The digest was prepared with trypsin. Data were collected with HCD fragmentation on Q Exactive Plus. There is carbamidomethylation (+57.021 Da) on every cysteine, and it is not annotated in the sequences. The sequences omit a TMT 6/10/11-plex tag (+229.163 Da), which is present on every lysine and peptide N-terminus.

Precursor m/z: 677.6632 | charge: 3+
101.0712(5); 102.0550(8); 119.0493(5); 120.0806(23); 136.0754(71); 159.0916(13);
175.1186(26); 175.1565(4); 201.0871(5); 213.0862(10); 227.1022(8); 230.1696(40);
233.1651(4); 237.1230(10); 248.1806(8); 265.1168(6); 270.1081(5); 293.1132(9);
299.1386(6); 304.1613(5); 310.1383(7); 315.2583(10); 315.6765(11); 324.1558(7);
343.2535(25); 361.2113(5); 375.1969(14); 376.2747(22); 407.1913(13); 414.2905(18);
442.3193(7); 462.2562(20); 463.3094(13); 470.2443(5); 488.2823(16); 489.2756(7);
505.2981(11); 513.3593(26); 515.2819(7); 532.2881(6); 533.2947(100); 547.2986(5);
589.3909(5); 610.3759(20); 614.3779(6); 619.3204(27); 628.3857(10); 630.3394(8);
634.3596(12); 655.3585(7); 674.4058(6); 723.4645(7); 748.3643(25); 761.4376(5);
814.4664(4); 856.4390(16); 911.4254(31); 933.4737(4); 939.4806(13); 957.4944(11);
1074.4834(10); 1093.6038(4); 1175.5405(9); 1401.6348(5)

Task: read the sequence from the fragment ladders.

The precursor at m/z 677.6632 with charge 3+ has a neutral mass of 2029.968 Da.

From a start of water plus a proton (19.018), the y ions read from the C-terminal end:
y1 175.1186: +156.1008 = R
y2 304.1613: +129.0427 = E
y3 375.1969: +71.0356 = A
y4 488.2823: +113.0854 = L/I
y5 619.3204: +131.0381 = M
y6 748.3643: +129.0439 = E
y7 911.4254: +163.0611 = Y
y8 1074.4834: +163.0580 = Y
y9 1175.5405: +101.0571 = T
y11 1401.6348: +226.0943 = possibly E + P
From the end of the y ladder to the whole peptide (MH+): 629.34 = an unresolved gap

b ions in order from the N-terminus, measured from a proton (1.007):
b1 361.2113: +360.2040 = M with the terminal +229.16
b2 462.2562: +101.0449 = T
b3 533.2947: +71.0385 = A
b4 630.3394: +97.0447 = P
b6 856.4390: +226.0996 = possibly E + P
b7 957.4944: +101.0554 = T

The steps fix MTAP[gap 226.0996]TYYEMLAER, where a mass stands for residues that they leave open. L is written for L/I.

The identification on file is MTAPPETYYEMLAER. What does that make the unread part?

226.0996: PE, 226.095 by calculation
Total: 2029.969 Da calculated, 2029.968 Da from the precursor.

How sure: 0.99
Peak assignments: 175.1186 y1 +R, 304.1613 y2 +E, 375.1969 y3 +A, 488.2823 y4 +L, 619.3204 y5 +M, 748.3643 y6 +E, 911.4254 y7 +Y, 1074.4834 y8 +Y, 1175.5405 y9 +T, 1401.6348 y11 +PE, 361.2113 b1 +M, 462.2562 b2 +T, 533.2947 b3 +A, 630.3394 b4 +P, 856.4390 b6 +PE, 957.4944 b7 +T, 515.2819 b3-H2O, 939.4806 b7-H2O, 505.2981 a3, 201.0871 internal-AE, 227.1022 internal-PE, 237.1230 internal-TY-CO, 265.1168 internal-TY, 293.1132 internal-YE, 324.1558 internal-PPE, 102.0550 immonium E, 136.0754 immonium Y, 230.1696 cleaved tag